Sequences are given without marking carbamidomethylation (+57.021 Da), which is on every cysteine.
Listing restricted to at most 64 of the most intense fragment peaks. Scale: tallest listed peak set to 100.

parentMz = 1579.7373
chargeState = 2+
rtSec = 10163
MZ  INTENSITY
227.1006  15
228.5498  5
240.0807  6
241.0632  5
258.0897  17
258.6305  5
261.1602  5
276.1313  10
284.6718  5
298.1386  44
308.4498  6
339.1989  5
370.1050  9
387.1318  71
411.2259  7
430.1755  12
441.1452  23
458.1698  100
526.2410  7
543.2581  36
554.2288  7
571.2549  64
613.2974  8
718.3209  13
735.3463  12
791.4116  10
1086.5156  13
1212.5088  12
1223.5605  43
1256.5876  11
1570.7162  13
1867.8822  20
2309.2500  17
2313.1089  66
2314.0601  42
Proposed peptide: CPEALFQPSFLGMEASGIHETTYNSIMK 0.90
Formula: C139H212N34O44S3; Error: +1.3 ppm; Cleavages seen: 8 of 27; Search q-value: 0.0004; Observed mass: 3157.460 Da; Residues the ladder does not order: C1-P2, P8-I18, E20-K28
Fragment matches:
| m/z | ion |
|---|---|
| 227.1006 | PE internal |
| 240.0807 | b2-H2O+ |
| 258.0897 | b2+ |
| 261.1602 | LF internal |
| 276.1313 | FQ internal |
| 298.1386 | PEA internal |
| 387.1318 | b3+ |
| 411.2259 | PEAL internal |
| 430.1755 | a4+ |
| 458.1698 | b4+ |
| 543.2581 | a5+ |
| 571.2549 | b5+ |
| 718.3209 | b6+ |
| 1086.5156 | y9+ |
| 1223.5605 | y10+ |
| 1570.7162 | parent-H2O++ |
| 2313.1089 | y21+ |

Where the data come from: The material is from Schistosoma mansoni. Sample details: material: male head; time: adult, 45 days after mouse infection; sex: male. Peptides were generated by digestion with trypsin.